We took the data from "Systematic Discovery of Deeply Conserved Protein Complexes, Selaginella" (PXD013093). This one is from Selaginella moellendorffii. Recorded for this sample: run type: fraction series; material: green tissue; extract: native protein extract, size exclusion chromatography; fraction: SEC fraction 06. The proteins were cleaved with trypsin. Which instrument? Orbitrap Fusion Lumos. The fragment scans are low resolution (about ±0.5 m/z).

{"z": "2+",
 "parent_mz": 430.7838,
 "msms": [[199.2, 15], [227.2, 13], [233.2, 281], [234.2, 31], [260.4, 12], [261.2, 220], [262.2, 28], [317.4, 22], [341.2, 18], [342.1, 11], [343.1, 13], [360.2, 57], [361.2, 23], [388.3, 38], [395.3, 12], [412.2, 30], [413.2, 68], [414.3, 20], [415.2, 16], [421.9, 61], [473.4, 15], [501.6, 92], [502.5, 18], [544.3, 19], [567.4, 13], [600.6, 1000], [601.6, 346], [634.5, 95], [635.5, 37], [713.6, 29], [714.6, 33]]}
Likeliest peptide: FIVLAGLK, secure
Modifications: none
Formula: C43H73N9O9
Calculated mass: 859.5531 Da
Precursor error: -0.1 ppm
Explained intensity: 69%
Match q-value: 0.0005
Precursor neutral mass: 859.553 Da
Order taken from the database: G6-L7
Labelled peaks:
m/z 600.6: y6
m/z 233.2: a2
m/z 261.2: b2
m/z 501.6: y5
m/z 421.9: prec-H2O^2
m/z 360.2: b3
m/z 388.3: y4
m/z 714.6: b7
m/z 713.6: y7
m/z 317.4: y3
m/z 502.5: y5 isotope